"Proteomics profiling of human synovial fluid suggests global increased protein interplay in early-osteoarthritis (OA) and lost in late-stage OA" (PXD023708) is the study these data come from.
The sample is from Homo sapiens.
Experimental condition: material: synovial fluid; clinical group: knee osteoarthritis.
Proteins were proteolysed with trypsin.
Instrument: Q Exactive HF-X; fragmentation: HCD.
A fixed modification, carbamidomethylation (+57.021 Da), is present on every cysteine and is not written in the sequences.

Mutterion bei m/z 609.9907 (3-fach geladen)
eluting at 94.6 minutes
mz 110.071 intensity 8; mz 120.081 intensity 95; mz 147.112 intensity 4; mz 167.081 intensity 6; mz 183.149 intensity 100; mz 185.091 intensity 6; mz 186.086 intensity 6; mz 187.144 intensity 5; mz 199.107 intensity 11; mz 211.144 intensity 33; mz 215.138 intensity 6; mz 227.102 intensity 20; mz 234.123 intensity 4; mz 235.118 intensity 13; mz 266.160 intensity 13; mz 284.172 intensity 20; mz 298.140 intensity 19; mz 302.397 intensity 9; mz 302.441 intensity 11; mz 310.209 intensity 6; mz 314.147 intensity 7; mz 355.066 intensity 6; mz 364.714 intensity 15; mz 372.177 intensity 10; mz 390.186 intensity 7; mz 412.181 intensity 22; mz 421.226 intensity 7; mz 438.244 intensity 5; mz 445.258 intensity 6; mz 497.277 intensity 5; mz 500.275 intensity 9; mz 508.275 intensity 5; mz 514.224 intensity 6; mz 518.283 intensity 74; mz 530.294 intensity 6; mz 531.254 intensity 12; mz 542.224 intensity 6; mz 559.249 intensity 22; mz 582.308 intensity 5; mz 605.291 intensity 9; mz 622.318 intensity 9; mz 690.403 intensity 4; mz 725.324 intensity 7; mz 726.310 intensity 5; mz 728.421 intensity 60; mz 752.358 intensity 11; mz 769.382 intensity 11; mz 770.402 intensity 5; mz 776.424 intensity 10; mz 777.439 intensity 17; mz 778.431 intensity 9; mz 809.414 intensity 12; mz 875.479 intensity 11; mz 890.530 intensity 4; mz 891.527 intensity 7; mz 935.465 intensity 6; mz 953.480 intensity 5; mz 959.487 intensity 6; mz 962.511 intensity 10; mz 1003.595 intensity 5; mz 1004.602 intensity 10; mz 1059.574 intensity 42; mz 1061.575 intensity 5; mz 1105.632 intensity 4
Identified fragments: 110.07 = imm(H); 120.08 = imm(F); 147.11 = y1; 167.08 = internal PS-18; 183.15 = a2; 185.09 = internal PS; 186.09 = internal AN; 199.11 = internal PE-28; 211.14 = b2; 227.10 = internal PE; 235.12 = internal PH; 266.16 = y2-18; 284.17 = y2; 298.14 = internal PEA; 364.71 = y6^2; 372.18 = internal PHH; 412.18 = internal PEAN; 421.23 = y3; 438.24 = y7^2; 445.26 = internal PLPH; 500.28 = y4-18; 508.28 = b5; 518.28 = y4; 530.29 = y9^2; 559.25 = internal PEANF; 605.29 = b6-17; 622.32 = b6; 728.42 = y6; 752.36 = b7-17; 769.38 = b7; 809.41 = y14^2; 875.48 = y7; 935.47 = b9-18; 953.48 = b9; 962.51 = y8; 1059.57 = y9
ID: PLPEANFPSFPLPHHK
How sure: 99%
Calculated mass: 1826.9468 Da
Bonds covered: 11 of 15
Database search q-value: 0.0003
Organism: Homo sapiens
Precursor neutral mass: 1826.950 Da
Termini: one end was not made by the enzyme
Residues the ladder does not order: P1-L2, P3-A5, P11-L12